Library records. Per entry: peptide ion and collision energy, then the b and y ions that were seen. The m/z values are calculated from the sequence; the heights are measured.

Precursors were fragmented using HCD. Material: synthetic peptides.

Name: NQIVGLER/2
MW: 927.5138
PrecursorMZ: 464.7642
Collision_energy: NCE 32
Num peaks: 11
175.1190 30 y1
243.1088 60 b2
287.1714 2 y5++
304.1616 6 y2
356.1928 16 b3
417.2456 4 y3
474.2671 58 y4
573.3355 100 y5
625.3668 1 b6
686.4196 73 y6
814.4781 2 y7

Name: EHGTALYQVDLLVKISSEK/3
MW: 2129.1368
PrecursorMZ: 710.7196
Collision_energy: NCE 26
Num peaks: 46
147.1128 13 y1
267.1088 80 b2
276.1554 2 y2
324.1302 11 b3
346.2029 3 y6++
363.1874 7 y3
386.6848 7 b7++
395.7371 5 y7++
425.1779 7 b4
450.2195 15 y4
450.7141 12 b8++
452.2791 8 y8++
496.2150 7 b5
500.2484 4 b9++
508.8211 24 y9++
557.7618 17 b10++
563.3035 22 y5
566.3346 9 y10++
609.2991 23 b6
614.3038 10 b11++
615.8688 9 y11++
670.8459 5 b12++
679.8981 11 y12++
691.3985 29 y6
720.3801 2 b13++
761.4298 24 y13++
772.3624 14 b7
790.4669 37 y7
817.9718 19 y14++
840.9696 1 b15++
853.4904 22 y15++
900.4210 13 b8
903.5510 20 y8
904.0142 12 y16++
932.5250 100 y17++
992.5229 2 b18++
999.4894 3 b9
1016.6350 8 y9
1114.5164 8 b10
1131.6620 20 y10
1227.6005 5 b11
1230.7303 10 y11
1340.6844 2 b12
1358.7889 3 y12
1439.7529 2 b13
1521.8523 1 y13

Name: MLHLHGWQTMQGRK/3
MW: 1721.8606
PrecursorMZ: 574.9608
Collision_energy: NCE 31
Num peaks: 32
147.1128 18 y1
245.1318 18 b2
303.2139 2 y2
310.1709 13 y5++
316.6705 7 b5++
345.1812 7 b6++
360.2354 24 y3
360.6947 15 y6++
382.1907 62 b3
424.7240 28 y7++
438.2209 22 b7++
495.2748 18 b4
502.2502 51 b8++
517.7637 7 y8++
546.2744 33 y9++
552.7740 26 b9++
614.8038 92 y10++
619.3344 91 y5
632.3337 16 b5
671.3459 57 y11++
689.3552 17 b6
720.3821 100 y6
739.8753 80 y12++
788.8848 7 b13++
796.4174 20 y13++
848.4407 37 y7
875.4345 19 b7
1003.4930 7 b8
1034.5200 11 y8
1091.5415 18 y9
1104.5408 2 b9
1228.6003 10 y10

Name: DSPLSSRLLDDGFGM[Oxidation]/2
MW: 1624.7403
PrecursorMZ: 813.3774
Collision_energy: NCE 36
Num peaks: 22
166.0532 65 y1
203.0663 3 b2
223.0747 100 y2
300.1190 4 b3
370.1431 13 y3
413.2031 4 b4
427.1646 5 y4
520.2475 1 y9++
542.1915 3 y5
657.2184 3 y6
712.3480 3 y13++
743.3682 10 b7
856.4523 7 b8
969.5364 15 b9
1039.4877 2 y9
1084.5634 14 b10
1126.5198 4 y10
1199.5902 13 b11
1213.5518 10 y11
1256.6117 10 b12
1403.6802 8 b13
1460.7015 4 b14

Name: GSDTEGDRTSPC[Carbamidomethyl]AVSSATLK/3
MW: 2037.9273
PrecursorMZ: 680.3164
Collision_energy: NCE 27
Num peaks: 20
145.0608 7 b2
147.1128 11 y1
260.0877 16 b3
361.1354 18 b4
490.1780 9 b5
503.7072 13 b10++
517.2710 63 y10++
519.3137 11 y5
606.3457 36 y6
632.2490 10 b12++
705.4141 30 y7
746.8749 13 y14++
775.3856 100 y15++
776.4512 22 y8
839.9069 93 y16++
890.4307 38 y17++
936.4819 14 y9
947.9442 16 y18++
1006.4072 30 b10
1033.5347 27 y10

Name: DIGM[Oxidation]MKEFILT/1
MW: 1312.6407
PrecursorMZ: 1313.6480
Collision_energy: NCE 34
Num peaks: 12
229.1183 16 b2
286.1397 75 b3
433.1751 100 b4
564.2156 35 b5
692.3106 13 b6
750.4396 17 y6
821.3532 61 b7
881.4801 7 y7
968.4216 54 b8
1081.5056 30 b9
1194.5897 11 b10
1198.6210 3 y10

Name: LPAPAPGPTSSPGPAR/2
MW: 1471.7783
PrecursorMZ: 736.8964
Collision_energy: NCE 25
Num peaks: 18
175.1190 10 y1
211.1441 21 b2
282.1812 27 b3
379.2340 5 b4
450.2711 37 b5
497.2831 12 y5
512.2645 83 y11++
547.7831 6 y12++
596.3094 100 y13++
631.8280 40 y14++
680.3544 48 y15++
869.4476 9 y9
926.4690 10 y10
976.5098 7 b11
1023.5218 56 y11
1094.5588 10 y12
1191.6117 28 y13
1262.6488 14 y14

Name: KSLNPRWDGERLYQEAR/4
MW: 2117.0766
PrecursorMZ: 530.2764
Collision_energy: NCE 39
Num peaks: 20
175.1190 45 y1
216.1343 1 b2
246.1561 47 y2
252.1323 1 y4++
375.1987 3 y3
447.2337 1 b11+++
468.2565 8 y7++
503.2572 9 y4
540.3140 1 b5
559.2815 14 y13+++
561.2885 54 y9++
592.2964 2 b10++
597.2958 8 y14+++
618.8020 5 y10++
634.9905 22 y15+++
664.0012 100 y16+++
666.3206 9 y5
711.8417 9 y11++
779.4046 7 y6
808.4206 4 b13++

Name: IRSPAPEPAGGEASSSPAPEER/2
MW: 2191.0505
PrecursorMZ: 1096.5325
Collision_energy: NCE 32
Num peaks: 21
175.1190 36 y1
270.1924 17 b2
304.1616 52 y2
357.2245 13 b3
525.3143 17 b5
530.2569 23 y4
698.3468 20 y6
721.3313 13 y15++
751.4097 59 b7
831.9077 13 b18++
834.3790 23 y17++
918.4240 19 y19++
1030.4800 35 y10
1273.5656 16 y13
1441.6554 100 y15
1494.7183 18 b16
1662.8082 37 b18
1667.7507 35 y17
1835.8406 24 y19
1888.9036 25 b20
1922.8727 17 y20